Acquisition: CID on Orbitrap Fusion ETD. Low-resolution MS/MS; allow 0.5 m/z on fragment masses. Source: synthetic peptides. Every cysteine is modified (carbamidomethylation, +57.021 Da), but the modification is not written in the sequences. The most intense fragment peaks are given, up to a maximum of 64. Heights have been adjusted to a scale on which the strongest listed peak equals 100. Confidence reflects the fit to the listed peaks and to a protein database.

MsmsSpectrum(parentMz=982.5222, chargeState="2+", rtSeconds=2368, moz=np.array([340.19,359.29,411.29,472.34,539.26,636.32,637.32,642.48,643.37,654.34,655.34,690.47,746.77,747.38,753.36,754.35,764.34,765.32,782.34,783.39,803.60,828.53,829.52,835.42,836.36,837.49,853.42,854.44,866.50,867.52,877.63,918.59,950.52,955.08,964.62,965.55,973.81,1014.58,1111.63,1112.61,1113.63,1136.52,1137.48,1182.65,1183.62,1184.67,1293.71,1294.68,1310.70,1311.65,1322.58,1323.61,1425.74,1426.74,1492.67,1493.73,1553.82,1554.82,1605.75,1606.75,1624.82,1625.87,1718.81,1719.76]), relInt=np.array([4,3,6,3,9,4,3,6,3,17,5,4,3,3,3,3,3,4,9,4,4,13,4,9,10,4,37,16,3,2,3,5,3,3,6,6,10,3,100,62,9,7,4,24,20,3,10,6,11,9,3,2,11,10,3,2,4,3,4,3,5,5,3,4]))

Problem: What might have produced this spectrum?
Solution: PLEAQDQAPGEGEGLLIVK
Conf.: 0.99

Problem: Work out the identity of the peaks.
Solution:
359.29: y3+
472.34: y4+
642.48: y6+
828.53: y8+
1014.58: y10+
1111.63: y11+
1182.65: y12+
1310.70: y13+
1425.74: y14+
1553.82: y15+
1624.82: y16+
877.63: y17++
340.19: b3+
411.29: b4+
539.26: b5+
654.34: b6+
782.34: b7+
853.42: b8+
950.52: b9+
1136.52: b11+
1322.58: b13+
1492.67: b15+
1605.75: b16+
1718.81: b17+
1293.71: y13-NH3+
636.32: b6-H2O+
764.34: b7-H2O+
765.32: b7-NH3+
835.42: b8-H2O+
836.36: b8-NH3+
754.35: a7+
973.81: p-H2O++
643.37: y6+ M+1
655.34: b6+ M+1
783.39: b7+ M+1
829.52: y8+ M+1
837.49: b8-NH3+ M+1
854.44: b8+ M+1
1112.61: y11+ M+1
1137.48: b11+ M+1
1183.62: y12+ M+1
1311.65: y13+ M+1
1323.61: b13+ M+1
1426.74: y14+ M+1
1493.73: b15+ M+1
1554.82: y15+ M+1
1625.87: y16+ M+1
1719.76: b17+ M+1